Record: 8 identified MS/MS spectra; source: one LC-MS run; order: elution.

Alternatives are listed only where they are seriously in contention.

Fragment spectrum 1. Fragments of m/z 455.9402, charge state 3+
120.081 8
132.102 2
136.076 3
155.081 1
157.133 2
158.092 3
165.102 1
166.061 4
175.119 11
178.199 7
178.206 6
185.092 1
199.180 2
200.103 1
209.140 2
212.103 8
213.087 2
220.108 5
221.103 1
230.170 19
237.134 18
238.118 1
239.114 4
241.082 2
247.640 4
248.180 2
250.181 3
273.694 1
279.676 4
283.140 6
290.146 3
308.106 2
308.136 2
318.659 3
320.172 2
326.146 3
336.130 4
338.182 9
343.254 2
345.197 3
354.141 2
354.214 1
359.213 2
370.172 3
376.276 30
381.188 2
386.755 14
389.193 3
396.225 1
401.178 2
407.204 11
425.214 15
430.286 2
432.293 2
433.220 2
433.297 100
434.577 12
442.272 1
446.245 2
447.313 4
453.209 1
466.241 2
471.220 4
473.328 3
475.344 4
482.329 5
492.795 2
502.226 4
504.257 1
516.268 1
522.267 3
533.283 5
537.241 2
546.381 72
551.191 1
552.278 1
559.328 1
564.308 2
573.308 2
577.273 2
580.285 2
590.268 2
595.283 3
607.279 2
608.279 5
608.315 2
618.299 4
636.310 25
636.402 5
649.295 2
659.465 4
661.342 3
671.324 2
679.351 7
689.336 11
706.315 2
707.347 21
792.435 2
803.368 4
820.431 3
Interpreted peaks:
y1 376.28
y2 433.30
y3 546.38
y3^2 273.69
y4 659.47
b2 237.13
b3 338.18
b4 425.21
b5 522.27
b6 636.31
b6^2 318.66
b7 707.35
b8 820.43
b3-18 320.17
b4-18 407.20
b5-18 504.26
b6-18 618.30
b7-18 689.34
a2 209.14
a6 608.32
a7 679.35
a8 792.44
int SP 185.09
int PN 212.10
int HT-18 221.10
int HT 239.11
int PNA 283.14
int HTS-18 308.14
int HTS 326.15
int SPNA 370.17
int PNAI 396.23
cleaved tag 230.17
First choice: VHTSPNAIIGK[TMT6plex]
Probability correct: 99%
Error: +0.6 ppm
Bonds covered: 9 of 10
Protein: Protein-glutamine gamma-glutamyltransferase K (Tgm1, Q9JLF6)
Species: Mus musculus

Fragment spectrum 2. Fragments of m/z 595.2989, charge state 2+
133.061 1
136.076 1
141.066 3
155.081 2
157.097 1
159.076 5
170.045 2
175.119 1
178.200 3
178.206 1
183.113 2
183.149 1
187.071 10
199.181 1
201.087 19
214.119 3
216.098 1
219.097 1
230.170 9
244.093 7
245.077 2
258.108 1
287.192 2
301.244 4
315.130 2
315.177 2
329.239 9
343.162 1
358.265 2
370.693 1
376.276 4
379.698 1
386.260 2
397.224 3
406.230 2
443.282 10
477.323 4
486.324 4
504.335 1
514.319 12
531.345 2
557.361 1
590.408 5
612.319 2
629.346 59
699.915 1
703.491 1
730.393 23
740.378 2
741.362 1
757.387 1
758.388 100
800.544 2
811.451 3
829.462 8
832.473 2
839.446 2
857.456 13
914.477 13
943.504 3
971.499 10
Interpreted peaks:
y2 219.10
b1 329.24
b2 443.28
b3 514.32
b4 629.35
b5 758.39
b6 857.46
b7 914.48
b8 971.50
y2-18 201.09
y3-18 258.11
y4-18 315.13
b4-17 612.32
b5-18 740.38
b5-17 741.36
b6-18 839.45
a1 301.24
a3 486.32
a5 730.39
a6 829.46
a8 943.50
int VG 157.10
int AD-28 159.08
int AD 187.07
int VGG 214.12
int GGE 244.09
int DE 245.08
int EVGG 343.16
cleaved tag 230.17
First choice: [TMT6plex]-VNADEVGGEA
Probability correct: 99%
Error: +0.6 ppm
Bonds covered: 8 of 9
Specificity: one end was not made by the enzyme

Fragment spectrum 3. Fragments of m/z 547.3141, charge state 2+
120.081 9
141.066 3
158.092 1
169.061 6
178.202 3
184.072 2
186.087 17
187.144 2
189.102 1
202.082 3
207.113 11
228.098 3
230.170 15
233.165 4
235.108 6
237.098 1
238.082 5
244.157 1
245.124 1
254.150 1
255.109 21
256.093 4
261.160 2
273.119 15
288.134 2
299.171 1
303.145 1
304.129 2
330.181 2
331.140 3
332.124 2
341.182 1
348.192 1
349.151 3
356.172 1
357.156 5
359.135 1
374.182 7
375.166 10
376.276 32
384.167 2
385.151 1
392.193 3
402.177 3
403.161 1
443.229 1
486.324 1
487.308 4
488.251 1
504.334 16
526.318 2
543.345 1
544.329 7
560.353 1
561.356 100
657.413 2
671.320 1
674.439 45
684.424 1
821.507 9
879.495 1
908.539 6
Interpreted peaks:
y1 376.28
y2 504.33
y3 561.36
y4 674.44
y5 821.51
y6 908.54
b2 186.09
b3 273.12
y2-18 486.32
y2-17 487.31
y3-18 543.35
y3-17 544.33
y4-17 657.41
b2-17 169.06
b3-18 255.11
b3-17 256.09
b4-18 402.18
b4-17 403.16
a2 158.09
a3 245.12
int NS-18 184.07
int NS 202.08
int SF-28 207.11
int FL-28 233.17
int SF 235.11
int FL 261.16
int LGQ 299.17
int SFL-18 330.18
int NSF-18 331.14
int SFL 348.19
int NSF 349.15
immonium F 120.08
cleaved tag 230.17
First choice: ANSFLGQK[TMT6plex]
Probability correct: 99%
Error: +0.5 ppm
Bonds covered: 6 of 7

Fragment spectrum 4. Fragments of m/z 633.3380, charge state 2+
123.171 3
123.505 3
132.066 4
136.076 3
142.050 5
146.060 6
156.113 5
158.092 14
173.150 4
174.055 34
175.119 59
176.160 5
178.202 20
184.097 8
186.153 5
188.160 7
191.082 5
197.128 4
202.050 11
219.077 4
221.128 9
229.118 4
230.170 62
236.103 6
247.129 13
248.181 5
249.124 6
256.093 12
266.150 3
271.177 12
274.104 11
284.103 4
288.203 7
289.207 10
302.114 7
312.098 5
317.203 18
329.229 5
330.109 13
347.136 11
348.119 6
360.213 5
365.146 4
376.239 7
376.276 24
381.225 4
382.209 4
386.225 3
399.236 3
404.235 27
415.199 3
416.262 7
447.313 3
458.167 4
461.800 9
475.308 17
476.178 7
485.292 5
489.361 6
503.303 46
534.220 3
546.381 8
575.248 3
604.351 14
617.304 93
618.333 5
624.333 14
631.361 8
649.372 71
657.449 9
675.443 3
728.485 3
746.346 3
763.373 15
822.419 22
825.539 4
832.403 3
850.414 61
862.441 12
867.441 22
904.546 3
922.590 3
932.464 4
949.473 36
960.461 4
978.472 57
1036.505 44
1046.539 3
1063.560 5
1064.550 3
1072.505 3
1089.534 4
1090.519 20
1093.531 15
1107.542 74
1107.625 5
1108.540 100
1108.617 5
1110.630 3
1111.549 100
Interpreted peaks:
y1 175.12
y2 288.20
y3 416.26
y5 763.37
y6 862.44
y7 949.47
b1 317.20
b2 404.24
b3 503.30
b5 850.41
b6 978.47
y1-17 158.09
y2-17 271.18
y3-17 399.24
y4-17 617.30
y5-17 746.35
b2-18 386.23
b3-18 485.29
b5-18 832.40
b6-18 960.46
a1 289.21
a2 376.24
a3 475.31
a5 822.42
precursor-18^2 624.33
int EW[Dioxidation]Q-18 458.17
int EW[Dioxidation]Q 476.18
int SVEW[Dioxidation] 534.22
int VEW[Dioxidation]Q 575.25
cleaved tag 230.17
First choice: [TMT6plex]-SSVEW[Dioxidation]QIR
Probability correct: 90%
Error: -0.0 ppm
Bonds covered: 6 of 7
Protein: Argininosuccinate lyase (Asl, Q91YI0)
Species: Mus musculus

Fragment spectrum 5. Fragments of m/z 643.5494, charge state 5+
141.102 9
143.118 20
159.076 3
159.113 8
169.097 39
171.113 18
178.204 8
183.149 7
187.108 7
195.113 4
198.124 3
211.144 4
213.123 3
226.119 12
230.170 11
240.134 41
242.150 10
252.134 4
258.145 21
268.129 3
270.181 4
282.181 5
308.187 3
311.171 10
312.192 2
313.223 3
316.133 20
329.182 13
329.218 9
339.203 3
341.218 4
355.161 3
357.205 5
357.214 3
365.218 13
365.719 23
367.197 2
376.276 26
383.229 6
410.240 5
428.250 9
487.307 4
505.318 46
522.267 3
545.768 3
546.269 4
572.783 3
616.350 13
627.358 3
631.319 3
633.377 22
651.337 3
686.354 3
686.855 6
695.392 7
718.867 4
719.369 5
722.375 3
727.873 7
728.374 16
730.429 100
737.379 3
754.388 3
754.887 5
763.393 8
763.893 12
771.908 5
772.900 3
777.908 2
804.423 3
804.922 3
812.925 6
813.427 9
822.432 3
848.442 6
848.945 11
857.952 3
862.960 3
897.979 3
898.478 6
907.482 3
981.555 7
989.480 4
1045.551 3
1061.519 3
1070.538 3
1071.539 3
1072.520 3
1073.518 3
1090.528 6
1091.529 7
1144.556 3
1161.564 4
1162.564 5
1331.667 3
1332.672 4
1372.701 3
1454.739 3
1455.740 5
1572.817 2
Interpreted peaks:
y1 376.28
y2 505.32
y3 633.38
y4 730.43
y4^2 365.72
y7 1045.55
b2 187.11
b3 258.15
b4 357.21
b5 428.25
y2-18 487.31
y3-17 616.35
y3-18^2 308.19
y4-17^2 357.21
y7-64 981.56
b2-18 169.10
b3-18 240.13
b4-18 339.20
b5-18 410.24
a2 159.11
a4 329.22
int AV-28 143.12
int SA 159.08
int AV 171.11
int PI-28 183.15
int PQ-28 198.12
int PI 211.14
int PQ 226.12
int AVA 242.15
int VAV 270.18
int PIA 282.18
int TPI 312.19
int PAM[Oxidation] 316.13
int SAVA 329.18
int AVAV 341.22
int PQE 355.16
int TPIA 383.23
int PTSVH 522.27
cleaved tag 230.17
First choice: VSAVAVAPTSVHSSVGHTPIATVPAM[Oxidation]PQEK[TMT6plex]
Probability correct: 85%
Error: +1.2 ppm
Bonds covered: 9 of 29
Protein: Ribosome-binding protein 1 (Rrbp1, Q99PL5)
Species: Mus musculus

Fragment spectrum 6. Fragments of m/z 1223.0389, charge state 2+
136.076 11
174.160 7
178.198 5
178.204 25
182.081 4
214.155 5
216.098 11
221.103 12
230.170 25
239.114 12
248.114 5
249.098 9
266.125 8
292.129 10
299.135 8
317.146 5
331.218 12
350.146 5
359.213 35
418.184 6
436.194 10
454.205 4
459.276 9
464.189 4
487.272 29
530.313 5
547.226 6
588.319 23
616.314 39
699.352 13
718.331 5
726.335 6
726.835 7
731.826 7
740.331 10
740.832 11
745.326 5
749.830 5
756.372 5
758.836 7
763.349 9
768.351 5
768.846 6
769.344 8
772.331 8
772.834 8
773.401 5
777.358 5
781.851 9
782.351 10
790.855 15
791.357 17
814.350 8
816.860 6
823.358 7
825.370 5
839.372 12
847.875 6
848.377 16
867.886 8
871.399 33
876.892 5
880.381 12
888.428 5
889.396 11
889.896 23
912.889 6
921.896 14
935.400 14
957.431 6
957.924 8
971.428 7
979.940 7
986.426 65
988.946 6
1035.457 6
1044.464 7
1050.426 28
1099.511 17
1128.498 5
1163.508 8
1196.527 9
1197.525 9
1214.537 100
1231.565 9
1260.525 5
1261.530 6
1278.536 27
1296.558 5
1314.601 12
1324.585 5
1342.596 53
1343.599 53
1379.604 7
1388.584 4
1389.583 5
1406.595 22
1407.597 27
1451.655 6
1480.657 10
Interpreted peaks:
y1 182.08
b1 359.21
b2 487.27
b3 616.31
b4 763.35
b6 935.40
b7 1050.43
b8 1163.51
b9 1278.54
b10 1406.60
b11^2 772.33
b4-64 699.35
b5-64 756.37
b6-64 871.40
b7-64 986.43
b8-64 1099.51
b9-18 1260.53
b10-64 1342.60
b10-18 1388.58
a1 331.22
a2 459.28
a3 588.32
precursor-17^2 1214.54
int TNT-18 299.14
int TNT 317.15
int HTNT 454.21
immonium Y 136.08
cleaved tag 230.17
b11^2 isotope 772.83
b9-18 isotope 1261.53
b10-64 isotope 1343.60
b10-18 isotope 1389.58
b10 isotope 1407.60
First choice: [TMT6plex]-EQEM[Oxidation]GDDLDQHTNTYQIY
Probability correct: 99%
Error: -0.3 ppm
Bonds covered: 11 of 17
Protein: Glycine N-acyltransferase-like protein (Gm4952, Q5FW57)
Species: Mus musculus
Specificity: one end was not made by the enzyme

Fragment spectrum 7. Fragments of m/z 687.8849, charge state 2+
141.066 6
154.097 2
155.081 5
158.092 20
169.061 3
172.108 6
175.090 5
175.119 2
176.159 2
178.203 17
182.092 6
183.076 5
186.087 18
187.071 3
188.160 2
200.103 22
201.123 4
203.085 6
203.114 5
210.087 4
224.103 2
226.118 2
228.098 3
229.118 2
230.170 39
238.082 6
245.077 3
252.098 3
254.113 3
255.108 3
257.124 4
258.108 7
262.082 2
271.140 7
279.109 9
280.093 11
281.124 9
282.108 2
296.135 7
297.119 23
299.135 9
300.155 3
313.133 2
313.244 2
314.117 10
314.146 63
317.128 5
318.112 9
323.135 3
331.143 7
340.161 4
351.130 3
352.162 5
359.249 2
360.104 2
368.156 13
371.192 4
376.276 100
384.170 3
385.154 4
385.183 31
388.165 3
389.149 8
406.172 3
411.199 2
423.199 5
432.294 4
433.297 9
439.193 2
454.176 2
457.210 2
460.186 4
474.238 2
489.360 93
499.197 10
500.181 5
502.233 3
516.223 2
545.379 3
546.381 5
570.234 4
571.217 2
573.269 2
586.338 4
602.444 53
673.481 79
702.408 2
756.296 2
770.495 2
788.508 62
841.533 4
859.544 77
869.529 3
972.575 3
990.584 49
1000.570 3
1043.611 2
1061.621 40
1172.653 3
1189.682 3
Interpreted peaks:
y1 376.28
y2 489.36
y3 602.44
y4 673.48
y5 788.51
y6 859.54
y7 990.58
y8 1061.62
y9 1189.68
b2 186.09
b3 314.15
b4 385.18
b5 516.22
y1-17 359.25
y5-18 770.50
y6-18 841.53
y7-18 972.58
y8-18 1043.61
y9-17 1172.65
y9-18^2 586.34
b2-17 169.06
b3-18 296.14
b3-17 297.12
b4-17 368.16
b5-17 499.20
b6-17 570.23
b8-17 756.30
a2 158.09
int AQ-28 172.11
int AM-28 175.09
int AD 187.07
int AQ 200.10
int AM 203.09
int ADA 258.11
int AQA 271.14
int DAL 300.16
int MAD 318.11
int QAM 331.14
int ADAL 371.19
int AMAD 389.15
cleaved tag 230.17
First choice: NAQAMADALLK[TMT6plex]
Probability correct: 99%
Error: +0.9 ppm
Bonds covered: 9 of 10
Protein: Serine hydroxymethyltransferase, mitochondrial (Shmt2, Q9CZN7)
Species: Mus musculus

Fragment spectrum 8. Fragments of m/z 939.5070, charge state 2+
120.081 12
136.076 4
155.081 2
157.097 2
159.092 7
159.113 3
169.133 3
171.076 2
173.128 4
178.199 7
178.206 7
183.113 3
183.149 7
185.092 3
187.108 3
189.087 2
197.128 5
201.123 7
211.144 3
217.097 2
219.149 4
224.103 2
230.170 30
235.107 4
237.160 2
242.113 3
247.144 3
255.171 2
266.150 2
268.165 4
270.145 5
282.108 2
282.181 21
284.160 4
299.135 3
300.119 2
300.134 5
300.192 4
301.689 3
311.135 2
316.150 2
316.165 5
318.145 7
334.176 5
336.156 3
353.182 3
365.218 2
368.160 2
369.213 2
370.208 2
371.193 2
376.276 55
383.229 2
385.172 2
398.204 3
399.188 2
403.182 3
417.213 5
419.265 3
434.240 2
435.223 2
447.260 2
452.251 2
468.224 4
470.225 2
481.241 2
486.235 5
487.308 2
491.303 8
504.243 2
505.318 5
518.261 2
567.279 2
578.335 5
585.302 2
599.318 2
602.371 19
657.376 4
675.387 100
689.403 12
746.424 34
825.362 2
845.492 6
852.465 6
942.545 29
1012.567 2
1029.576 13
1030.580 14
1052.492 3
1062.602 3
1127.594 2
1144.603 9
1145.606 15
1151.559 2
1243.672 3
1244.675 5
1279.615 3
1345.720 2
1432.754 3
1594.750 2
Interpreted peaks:
y1 376.28
y2 491.30
y3 578.34
y4 675.39
y5 746.42
y6 845.49
y7 942.55
y8 1029.58
y9 1144.60
y10 1243.67
b2 201.12
b3 300.19
b4 447.26
y4-18 657.38
b2-18 183.11
b3-18 282.18
a2 173.13
a4 419.27
int SP-28 157.10
int SV-28 159.11
int PV-28 169.13
int ST-18 171.08
int SP 185.09
int SV 187.11
int ST 189.09
int PV 197.13
int FS-18 217.10
int VF-28 219.15
int FS 235.11
int VF 247.14
int SPV-18 266.15
int PVA 268.17
int DSP-18 282.11
int SPV 284.16
int DSP 300.12
int TVD 316.15
int SVF-18 316.17
int FST-18 318.15
int SVF 334.18
int FST 336.16
int PVAP 365.22
int VDSP 399.19
int STVD 403.18
int VFST 435.22
int PVAPS 452.25
int PVAPSD 567.28
immonium F 120.08
cleaved tag 230.17
y8 isotope 1030.58
First choice: LSVFSTVDSPVAPSDK[TMT6plex]
Probability correct: 99%
Error: +0.5 ppm
Bonds covered: 13 of 15
Protein: Presequence protease, mitochondrial (Pitrm1, Q8K411)
Species: Mus musculus

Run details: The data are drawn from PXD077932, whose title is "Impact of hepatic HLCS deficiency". The sample analysed here came from Mus musculus. Sample details: run type: fraction series; material: liver; genotype: Hlcs floxed; time: 24 h fasted; tmt mix: eGFP-injected control and iCre-injected Hlcs liver knockout; fraction: 14. The proteins were cleaved with trypsin. The mass spectrometer used was Orbitrap Fusion Lumos, with HCD as the fragmentation method.